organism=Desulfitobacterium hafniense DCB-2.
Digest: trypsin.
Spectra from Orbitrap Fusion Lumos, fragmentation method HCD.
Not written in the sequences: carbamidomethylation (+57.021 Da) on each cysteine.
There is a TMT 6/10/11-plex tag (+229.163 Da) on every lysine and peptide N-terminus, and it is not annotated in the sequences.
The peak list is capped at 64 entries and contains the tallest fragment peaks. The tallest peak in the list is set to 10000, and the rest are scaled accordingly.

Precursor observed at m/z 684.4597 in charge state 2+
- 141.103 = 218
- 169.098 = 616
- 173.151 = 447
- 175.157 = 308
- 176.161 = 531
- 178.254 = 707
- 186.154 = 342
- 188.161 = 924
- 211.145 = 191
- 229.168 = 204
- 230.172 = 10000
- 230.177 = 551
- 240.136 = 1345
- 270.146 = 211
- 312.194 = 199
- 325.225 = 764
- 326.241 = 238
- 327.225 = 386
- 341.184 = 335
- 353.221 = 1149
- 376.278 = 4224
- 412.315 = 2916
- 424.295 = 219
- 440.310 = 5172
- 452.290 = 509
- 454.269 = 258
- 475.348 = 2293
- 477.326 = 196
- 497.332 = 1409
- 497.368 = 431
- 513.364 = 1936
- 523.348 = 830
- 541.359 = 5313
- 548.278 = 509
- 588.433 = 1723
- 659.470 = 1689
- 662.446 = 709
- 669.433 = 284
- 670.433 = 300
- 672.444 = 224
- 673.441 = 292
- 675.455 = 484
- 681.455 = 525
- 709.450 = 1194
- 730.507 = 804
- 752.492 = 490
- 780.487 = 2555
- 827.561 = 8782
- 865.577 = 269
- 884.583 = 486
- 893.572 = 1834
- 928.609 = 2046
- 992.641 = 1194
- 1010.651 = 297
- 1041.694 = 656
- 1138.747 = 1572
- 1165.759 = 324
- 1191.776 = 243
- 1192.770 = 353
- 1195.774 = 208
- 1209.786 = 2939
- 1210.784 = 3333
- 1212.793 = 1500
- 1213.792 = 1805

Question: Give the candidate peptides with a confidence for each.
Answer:
1. PLTPAALVK, 99%

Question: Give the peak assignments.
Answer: y1 at 376.278 | y2 at 475.348 | y3 at 588.433 | y4 at 659.470 | y5 at 730.507 | y6 at 827.561 | y7 at 928.609 | y8 at 1041.694 | b1 at 327.225 | b2 at 440.310 | b3 at 541.359 | b5 at 709.450 | b6 at 780.487 | b7 at 893.572 | b8 at 992.641 | b3-H2O at 523.348 | a2 at 412.315 | a3 at 513.364 | a5 at 681.455 | a6 at 752.492 | a7 at 865.577 | parent-H2O(2+) at 675.455 | internal-PA-CO at 141.103 | internal-PA at 169.098 | internal-PAA at 240.136 | internal-TPA at 270.146 | internal-LTP at 312.194 | internal-TPAA at 341.184 | internal-PAAL at 353.221 | internal-PAALV at 452.290 | tag ion at 230.172

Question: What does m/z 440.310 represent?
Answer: m/z 440.310 is labelled b2, which refers to the first 2 residues (PL), charge 1+.